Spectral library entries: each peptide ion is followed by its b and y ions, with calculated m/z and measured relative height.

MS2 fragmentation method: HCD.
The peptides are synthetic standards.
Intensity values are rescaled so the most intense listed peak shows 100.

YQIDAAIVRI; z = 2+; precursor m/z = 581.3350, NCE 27
288.203  4 [y2]
292.129  85 [b2]
387.271  7 [y3]
405.213  7 [b3]
499.803  3 [y9^2]
500.355  9 [y4]
515.788  2 [b9^2]
520.240  3 [b4]
571.393  16 [y5]
591.277  1 [b5]
642.430  23 [y6]
662.314  2 [b6]
757.457  57 [y7]
870.541  100 [y8]
998.599  3 [y9]

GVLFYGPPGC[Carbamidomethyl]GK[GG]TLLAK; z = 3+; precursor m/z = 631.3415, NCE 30
147.113  7 [y1]
157.097  12 [b2]
218.150  9 [y2]
270.181  22 [b3]
331.234  5 [y3]
417.250  3 [b4]
444.318  2 [y4]
502.781  1 [y8^2]
545.366  3 [y5]
579.819  13 [y10^2]
580.313  8 [b5]
628.345  100 [y11^2]
656.856  57 [y12^2]
738.387  29 [y13^2]
811.922  12 [y14^2]
844.525  5 [y7]
868.464  4 [y15^2]
1004.556  3 [y8]
1061.577  6 [y9]
1158.630  25 [y10]
1255.683  5 [y11]
1312.704  4 [y12]

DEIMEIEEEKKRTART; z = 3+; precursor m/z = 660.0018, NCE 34
245.077  93 [b2]
347.204  2 [y3]
358.161  23 [b3]
430.775  7 [y7^2]
448.251  3 [y4]
489.201  2 [b4]
495.296  9 [y8^2]
559.817  13 [y9^2]
618.244  2 [b5]
624.339  26 [y10^2]
680.881  46 [y11^2]
745.402  66 [y12^2]
810.922  100 [y13^2]
867.464  21 [y14^2]

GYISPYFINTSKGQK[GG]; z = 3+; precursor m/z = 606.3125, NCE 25
221.092  31 [b2]
261.156  16 [y1]
334.176  18 [b3]
421.208  14 [b4]
438.730  2 [y7^2]
446.236  9 [y3]
568.807  6 [y9^2]
574.331  6 [y4]
650.338  7 [y10^2]
661.363  10 [y5]
698.865  93 [y11^2]
742.381  100 [y12^2]
762.410  11 [y6]
798.923  35 [y13^2]
828.393  2 [b7]
876.453  27 [y7]
989.537  14 [y8]
1136.606  13 [y9]
1299.669  1 [y10]

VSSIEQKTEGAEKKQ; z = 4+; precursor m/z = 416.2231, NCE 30
147.076  66 [y1]
187.108  15 [b2]
275.171  25 [y2]
302.177  3 [y5^2]
330.687  16 [y6^2]
386.714  3 [b7^2]
395.209  3 [y7^2]
403.266  16 [y3]
445.733  5 [y8^2]
463.584  27 [y12^3]
492.595  17 [y13^3]
509.780  22 [y9^2]
516.266  4 [b5]
521.606  25 [y14^3]
532.309  12 [y4]
565.788  25 [b11^2]
573.809  26 [y10^2]
603.346  6 [y5]
638.331  100 [y11^2]
660.367  29 [y6]
694.873  50 [y12^2]
738.389  16 [y13^2]
789.410  12 [y7]
890.458  18 [y8]
1018.553  8 [y9]

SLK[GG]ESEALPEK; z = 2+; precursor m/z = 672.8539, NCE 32
147.113  13 [y1]
201.123  5 [b2]
276.155  8 [y2]
373.208  100 [y3]
443.261  33 [b3]
486.292  10 [y4]
557.329  6 [y5]
572.304  7 [b4]
572.796  29 [y9^2]
629.338  5 [y10^2]
686.372  5 [y6]
773.404  37 [y7]
859.416  4 [b7]
902.447  42 [y8]
972.500  11 [b8]
1144.584  22 [y9]

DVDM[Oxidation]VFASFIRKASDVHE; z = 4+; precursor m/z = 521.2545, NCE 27
148.060  2 [y1]
215.103  19 [b2]
285.119  3 [y2]
330.130  3 [b3]
384.188  6 [y3]
401.216  1 [y10^3]
430.226  3 [y11^3]
453.905  3 [y12^3]
477.165  4 [b4]
502.928  9 [y13^3]
527.786  3 [y9^2]
535.951  8 [y14^3]
576.233  5 [b5]
584.963  11 [y15^3]
586.247  1 [y5]
601.320  5 [y10^2]
623.305  100 [y16^3]
644.836  18 [y11^2]
680.354  25 [y12^2]
723.302  2 [b6]
753.889  27 [y13^2]
803.423  18 [y14^2]